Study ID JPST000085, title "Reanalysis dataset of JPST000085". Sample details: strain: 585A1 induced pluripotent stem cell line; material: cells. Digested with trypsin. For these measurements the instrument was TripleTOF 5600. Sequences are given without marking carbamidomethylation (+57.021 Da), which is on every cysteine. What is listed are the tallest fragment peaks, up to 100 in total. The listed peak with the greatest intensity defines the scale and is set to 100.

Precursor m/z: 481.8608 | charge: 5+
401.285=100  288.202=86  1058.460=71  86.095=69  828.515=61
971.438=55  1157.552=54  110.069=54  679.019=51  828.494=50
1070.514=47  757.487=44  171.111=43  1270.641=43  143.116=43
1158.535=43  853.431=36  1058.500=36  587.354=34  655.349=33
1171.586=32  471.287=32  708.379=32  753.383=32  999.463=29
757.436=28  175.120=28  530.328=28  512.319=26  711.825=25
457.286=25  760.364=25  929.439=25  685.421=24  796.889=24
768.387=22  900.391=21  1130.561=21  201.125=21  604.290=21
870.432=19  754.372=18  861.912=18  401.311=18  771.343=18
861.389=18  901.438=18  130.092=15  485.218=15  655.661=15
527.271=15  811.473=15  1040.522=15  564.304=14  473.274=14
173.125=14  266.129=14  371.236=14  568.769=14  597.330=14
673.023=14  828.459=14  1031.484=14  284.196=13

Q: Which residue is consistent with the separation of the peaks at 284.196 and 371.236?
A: Difference 87.040, in line with serine (S) (residue mass 87.032).

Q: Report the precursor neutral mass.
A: 2404.268 Da, which is the difference m/z − 1.00728 multiplied by 5.

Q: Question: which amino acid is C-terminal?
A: Residue: arginine (R).

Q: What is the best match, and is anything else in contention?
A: AVLSAEQLRDEEVHAGLGELLR
How sure: 0.99

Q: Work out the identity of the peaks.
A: 86.095: immonium L/I; 110.069: immonium H; 143.116: a2; 171.111: b2; 175.120: y1; 284.196: b3; 288.202: y2; 371.236: b4; 401.285: y3; 512.319: y4-18; 530.328: y4; 587.354: y5; 597.330: y11^2; 655.349: y17^3; 679.019: y18^3; 811.473: y8-17; 828.494: y8; 853.431: b16^2

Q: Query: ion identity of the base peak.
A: m/z 401.285 is labelled y3, which refers to the last 3 residues (LLR), charge 1+.

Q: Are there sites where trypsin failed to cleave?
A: Cleavage was missed after R9, for a total of 1.

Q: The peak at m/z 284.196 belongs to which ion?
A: Assignment for m/z 284.196: b3, i.e. the first 3 residues (AVL), charge 1+.

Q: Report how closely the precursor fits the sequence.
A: Since the calculated m/z is 481.8615, the error works out to -1.4 ppm.